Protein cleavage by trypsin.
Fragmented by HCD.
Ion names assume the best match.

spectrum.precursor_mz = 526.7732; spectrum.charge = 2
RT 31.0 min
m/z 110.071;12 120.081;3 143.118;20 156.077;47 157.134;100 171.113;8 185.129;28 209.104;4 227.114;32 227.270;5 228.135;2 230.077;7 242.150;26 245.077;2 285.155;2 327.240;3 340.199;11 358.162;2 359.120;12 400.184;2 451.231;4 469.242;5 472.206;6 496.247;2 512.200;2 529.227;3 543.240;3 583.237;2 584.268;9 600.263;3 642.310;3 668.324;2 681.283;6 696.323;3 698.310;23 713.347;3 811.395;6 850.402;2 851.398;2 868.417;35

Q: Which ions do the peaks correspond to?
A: 157.134: a(2); 156.077: y(1); 868.417: y(8); 227.114: y(2); 185.129: b(2); 242.150: b(3); 698.310: y(6); 143.118: internal LG-CO; 110.071: immonium H; 359.120: internal NDE; 340.199: y(3); 584.268: y(5); 171.113: internal LG; 230.077: internal ND; 811.395: y(7); 472.206: internal LNDE; 681.283: y(6)-NH3; 469.242: y(4); 209.104: y(2)-H2O; 451.231: y(4)-H2O; 713.347: b(7); 696.323: b(7)-NH3; 358.162: internal DEL; 285.155: internal GLN; 245.077: internal DE; 400.184: internal GLND; 851.398: y(8)-NH3; 228.135: internal LN; 850.402: y(8)-H2O

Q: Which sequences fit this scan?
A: ALGLNDELAH - near certain, 99%